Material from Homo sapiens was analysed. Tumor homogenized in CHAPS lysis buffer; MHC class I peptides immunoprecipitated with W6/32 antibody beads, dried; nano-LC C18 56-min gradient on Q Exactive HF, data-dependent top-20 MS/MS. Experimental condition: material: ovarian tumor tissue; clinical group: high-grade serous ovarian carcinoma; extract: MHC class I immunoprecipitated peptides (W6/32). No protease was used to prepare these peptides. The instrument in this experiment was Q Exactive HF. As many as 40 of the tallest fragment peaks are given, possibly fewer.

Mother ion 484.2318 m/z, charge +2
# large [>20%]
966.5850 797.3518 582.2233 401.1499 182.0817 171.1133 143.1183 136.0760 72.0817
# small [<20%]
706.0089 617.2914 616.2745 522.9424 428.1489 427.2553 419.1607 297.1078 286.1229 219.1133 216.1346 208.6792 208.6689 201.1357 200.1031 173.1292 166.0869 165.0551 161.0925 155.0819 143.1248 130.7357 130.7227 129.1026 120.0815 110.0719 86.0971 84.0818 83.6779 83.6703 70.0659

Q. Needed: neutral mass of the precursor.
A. 966.449 Da, the result of (m/z minus 1.00728) times 2.

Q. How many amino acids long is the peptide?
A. The peptide has 9 residues.

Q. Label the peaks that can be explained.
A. 70.0659 immonium P, 72.0817 immonium V, 84.0818 immonium K-NH3, 136.0760 immonium Y, 143.1183 a2, 155.0819 int PG, 171.1133 b2, 182.0817 y1, 216.1346 int SK, 286.1229 int PGM, 297.1078 y2, 401.1499 int PGMD, 428.1489 y3, 582.2233 y5, 797.3518 y7

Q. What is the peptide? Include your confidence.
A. AVSKPGMDY
ID confidence: confident
Alternatives: none close

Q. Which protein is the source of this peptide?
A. Probable E3 ubiquitin-protein ligase IRF2BPL (IRF2BPL, Q9H1B7), residues 407 to 415.

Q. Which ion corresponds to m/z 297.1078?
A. m/z 297.1078 is y2: the last 2 residues (DY), charge 1+.